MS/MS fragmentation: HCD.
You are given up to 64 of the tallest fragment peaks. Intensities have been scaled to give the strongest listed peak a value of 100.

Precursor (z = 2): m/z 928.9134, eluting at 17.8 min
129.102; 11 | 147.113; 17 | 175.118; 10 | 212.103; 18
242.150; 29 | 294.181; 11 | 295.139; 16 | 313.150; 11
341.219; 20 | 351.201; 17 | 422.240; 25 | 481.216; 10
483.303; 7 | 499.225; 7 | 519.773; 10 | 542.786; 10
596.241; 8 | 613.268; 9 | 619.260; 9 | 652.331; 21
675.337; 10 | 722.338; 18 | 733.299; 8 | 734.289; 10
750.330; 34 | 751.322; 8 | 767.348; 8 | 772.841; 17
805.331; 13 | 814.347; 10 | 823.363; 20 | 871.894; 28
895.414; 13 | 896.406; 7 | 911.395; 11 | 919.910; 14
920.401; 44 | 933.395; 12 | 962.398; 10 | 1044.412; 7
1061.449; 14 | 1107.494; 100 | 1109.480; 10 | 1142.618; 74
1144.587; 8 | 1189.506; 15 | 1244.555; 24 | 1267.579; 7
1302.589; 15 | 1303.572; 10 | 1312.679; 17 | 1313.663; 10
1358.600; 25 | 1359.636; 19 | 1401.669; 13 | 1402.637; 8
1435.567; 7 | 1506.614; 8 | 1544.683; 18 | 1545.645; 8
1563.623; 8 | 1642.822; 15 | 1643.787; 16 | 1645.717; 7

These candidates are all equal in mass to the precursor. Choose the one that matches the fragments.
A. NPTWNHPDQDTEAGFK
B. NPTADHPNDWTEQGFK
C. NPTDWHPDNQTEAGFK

Option A, NPTWNHPDQDTEAGFK.

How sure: 0.99
Fragment ions: 1107.494 y10, 920.401 parent-NH3(2+), 750.330 b6, 871.894 y15(2+), 422.240 y4, 1358.600 y12, 1244.555 y11, 652.331 y6, 823.363 y14(2+), 722.338 a6, 212.103 b2, 1544.683 y13, 351.201 y3, 772.841 y13(2+), 147.113 y1, 295.139 b3-H2O, 919.910 parent-H2O(2+), 895.414 y8, 129.102 y1-H2O, 294.181 y2, 313.150 b3, 481.216 b4-H2O, 814.347 y14-H2O(2+), 962.398 b8, 613.268 b5, 1545.645 b14-H2O, 733.299 b6-NH3, 596.241 b5-NH3, 1563.623 b14, 767.348 y7, 1506.614 b13, 499.225 b4, 1435.567 b12, 1645.717 y14